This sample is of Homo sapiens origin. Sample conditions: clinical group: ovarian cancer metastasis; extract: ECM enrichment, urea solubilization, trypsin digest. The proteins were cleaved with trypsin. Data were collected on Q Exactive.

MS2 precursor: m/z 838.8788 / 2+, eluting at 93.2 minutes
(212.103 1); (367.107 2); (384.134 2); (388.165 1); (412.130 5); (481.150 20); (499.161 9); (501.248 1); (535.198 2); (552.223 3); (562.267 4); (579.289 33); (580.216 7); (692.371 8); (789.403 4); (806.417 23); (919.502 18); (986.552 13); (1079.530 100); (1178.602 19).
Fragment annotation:
579.289	y5+
692.371	y6+
806.417	y7+
919.502	y8+
1079.530	y9+
1178.602	y10+
412.130	b4+
499.161	b5+
562.267	y5-NH3+
481.150	b5-H2O+
580.216	b6-H2O+
384.134	a4+
212.103	int PN
388.165	int C[+57.0215]IN
501.248	int C[+57.0215]INL
Proposed peptide: C[+39.9949]GPNSVC[+57.0215]INLPGSYR
Reliability: likely, 70%
Measured neutral mass: 1675.743 Da